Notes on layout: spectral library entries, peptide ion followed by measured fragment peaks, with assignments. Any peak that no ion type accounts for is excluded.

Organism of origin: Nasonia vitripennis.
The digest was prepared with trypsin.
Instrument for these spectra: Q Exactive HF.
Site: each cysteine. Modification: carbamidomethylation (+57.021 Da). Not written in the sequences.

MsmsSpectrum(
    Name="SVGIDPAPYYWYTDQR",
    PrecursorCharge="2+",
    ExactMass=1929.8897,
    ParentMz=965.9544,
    mz_array=np.array([136.075, 143.118, 159.113, 169.097, 171.112, 175.119, 187.108, 201.123, 229.118, 244.129, 284.123, 286.138, 303.177, 472.239, 646.286, 682.318, 868.397, 1031.450, 1291.576, 1362.628, 1459.661, 1574.698]),
    intensity_array=np.array([26.63, 22.01, 41.69, 15.57, 14.62, 27.96, 23.25, 13.67, 11.78, 46.80, 13.60, 25.16, 39.87, 14.16, 27.57, 18.41, 24.73, 20.02, 81.77, 12.70, 100.00, 26.09]),
    annotation=["Imm-Y", "internal GI-CO", "a2", "b2-H2O", "internal GI", "y1", "b2", "internal ID-CO", "internal ID", "b3", "internal DPA", "internal GID", "y2", "b5", "y9++", "y5", "y6", "y7", "y9", "y10", "y11", "y12"]
)
Certainty: 99%

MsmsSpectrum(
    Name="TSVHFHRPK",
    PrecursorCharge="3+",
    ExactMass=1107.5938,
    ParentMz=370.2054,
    mz_array=np.array([84.081, 110.072, 120.081, 129.102, 147.112, 161.092, 189.086, 237.135, 244.165, 285.134, 306.156, 324.166, 342.702, 364.196, 400.269, 411.229, 460.763, 504.279, 537.326, 684.394, 821.446]),
    intensity_array=np.array([51.74, 74.64, 34.67, 57.30, 14.12, 33.27, 21.56, 26.68, 14.66, 17.75, 11.74, 28.89, 13.73, 31.70, 16.19, 100.00, 35.38, 94.94, 52.58, 67.47, 14.24]),
    annotation=["Imm-K-NH3", "Imm-H", "Imm-F", "y1-H2O", "y1", "a2", "b2", "internal VH", "y2", "internal HF", "internal SVH-H2O", "internal SVH", "y5++", "p-H2O+++", "y3", "y6++", "y7++", "y8++", "y4", "y5", "y6"]
)
Certainty: 99%

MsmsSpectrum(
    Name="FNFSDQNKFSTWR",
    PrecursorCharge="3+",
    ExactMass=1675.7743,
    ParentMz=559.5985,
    mz_array=np.array([120.081, 175.119, 245.092, 262.118, 549.277, 591.288, 634.803, 696.347, 708.338, 756.848, 757.347]),
    intensity_array=np.array([100.00, 29.54, 10.01, 20.49, 15.74, 11.91, 14.98, 25.80, 22.87, 9.34, 11.67]),
    annotation=["Imm-F", "y1", "b2-NH3", "b2", "y4", "y9++", "y10++", "y5", "y11++", "y12-NH3++", "y12-NH3++ isotope"]
)
Certainty: 99%